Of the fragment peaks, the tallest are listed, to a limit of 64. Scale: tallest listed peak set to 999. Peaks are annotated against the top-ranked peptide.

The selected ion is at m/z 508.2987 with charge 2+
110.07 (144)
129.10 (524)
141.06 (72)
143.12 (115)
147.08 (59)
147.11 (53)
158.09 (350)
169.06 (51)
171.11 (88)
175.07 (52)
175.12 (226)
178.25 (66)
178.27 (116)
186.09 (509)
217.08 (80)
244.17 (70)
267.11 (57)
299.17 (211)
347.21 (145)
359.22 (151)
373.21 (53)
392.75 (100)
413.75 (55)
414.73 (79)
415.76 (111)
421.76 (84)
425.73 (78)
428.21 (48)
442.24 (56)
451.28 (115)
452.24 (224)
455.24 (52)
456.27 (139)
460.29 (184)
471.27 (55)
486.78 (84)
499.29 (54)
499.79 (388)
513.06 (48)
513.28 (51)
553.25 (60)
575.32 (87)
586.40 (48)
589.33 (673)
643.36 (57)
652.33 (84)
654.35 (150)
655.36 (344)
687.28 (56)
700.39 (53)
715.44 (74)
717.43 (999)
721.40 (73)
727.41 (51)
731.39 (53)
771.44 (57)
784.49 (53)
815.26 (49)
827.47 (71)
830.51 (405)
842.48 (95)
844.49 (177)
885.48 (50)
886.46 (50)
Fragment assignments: y1 +R (175.12), y3 +TA (347.21), y4 +I (460.29), y5 +E (589.33), y6 +K (717.43), y6 2+ (359.22), y7 +I (830.51), y7 2+ (415.76), y8 2+ +A (451.28), b2 +NA (186.09), b3 +I (299.17), y6-NH3 (700.39), b2-NH3 (169.06), a2 (158.09), precursor-H2O 2+ (499.29), precursor-NH3 2+ (499.79)
Suggested sequence: NAIKEITAR
Probability: 0.99
Mods: none; Elemental formula: C43H78N14O14; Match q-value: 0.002; Source protein: Protein SDA1 homolog (SDAD1, Q9NVU7); Position in protein: 396-404; Residues whose order the peaks leave open: T7-A8

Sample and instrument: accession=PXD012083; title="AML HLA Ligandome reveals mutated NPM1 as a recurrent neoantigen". The sample analysed here came from Homo sapiens. Sample conditions: clinical group: acute myeloid leukemia; extract: HLA-bound peptides (immunoprecipitation). No protease step here; the peptides were measured undigested. These are HCD spectra.